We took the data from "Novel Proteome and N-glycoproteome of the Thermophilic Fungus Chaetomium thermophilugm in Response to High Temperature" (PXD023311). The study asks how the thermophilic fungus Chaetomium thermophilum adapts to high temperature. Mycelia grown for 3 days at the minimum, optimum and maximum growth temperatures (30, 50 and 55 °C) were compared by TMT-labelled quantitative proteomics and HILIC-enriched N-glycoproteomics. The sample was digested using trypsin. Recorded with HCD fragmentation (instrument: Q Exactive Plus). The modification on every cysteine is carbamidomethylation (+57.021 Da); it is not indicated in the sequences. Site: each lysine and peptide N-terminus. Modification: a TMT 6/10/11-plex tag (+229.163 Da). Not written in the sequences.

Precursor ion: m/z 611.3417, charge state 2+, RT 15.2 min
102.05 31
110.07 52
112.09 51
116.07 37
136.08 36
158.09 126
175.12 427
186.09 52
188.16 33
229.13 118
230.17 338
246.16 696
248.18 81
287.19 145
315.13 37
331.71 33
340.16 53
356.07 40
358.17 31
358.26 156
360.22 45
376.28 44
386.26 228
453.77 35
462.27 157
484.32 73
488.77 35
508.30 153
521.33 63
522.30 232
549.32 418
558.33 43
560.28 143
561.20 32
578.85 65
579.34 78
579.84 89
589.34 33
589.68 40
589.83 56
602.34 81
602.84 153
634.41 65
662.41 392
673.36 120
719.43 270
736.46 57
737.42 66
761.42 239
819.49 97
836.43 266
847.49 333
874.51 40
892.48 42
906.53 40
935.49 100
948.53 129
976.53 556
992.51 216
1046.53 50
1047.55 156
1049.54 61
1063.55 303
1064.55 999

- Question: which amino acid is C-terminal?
  Arginine, i.e. R.

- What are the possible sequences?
  GVYLGQEAR (confidence 0.99)

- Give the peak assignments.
  102.05 imm. E | 112.09 imm. R-NH3 | 136.08 imm. Y | 158.09 y1-NH3+ | 175.12 y1+ | 186.09 internal-GQ | 229.13 y2-NH3+ | 230.17 cleaved tag | 246.16 y2+ | 287.19 b1+ | 315.13 internal-GQE | 358.17 y3-NH3+ | 358.26 a2+ | 386.26 b2+ | 521.33 a3+ | 549.32 b3+ | 560.28 y5+ | 602.34 p-H2O++ | 634.41 a4+ | 662.41 b4+ | 673.36 y6+ | 719.43 b5+ | 819.49 a6+ | 836.43 y7+ | 847.49 b6+ | 935.49 y8+ | 948.53 a7+ | 976.53 b7+

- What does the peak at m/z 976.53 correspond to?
  At m/z 976.53 the ion is b7+, which denotes the first 7 residues (GVYLGQE), charge 1+.

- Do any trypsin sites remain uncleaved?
  Zero missed sites.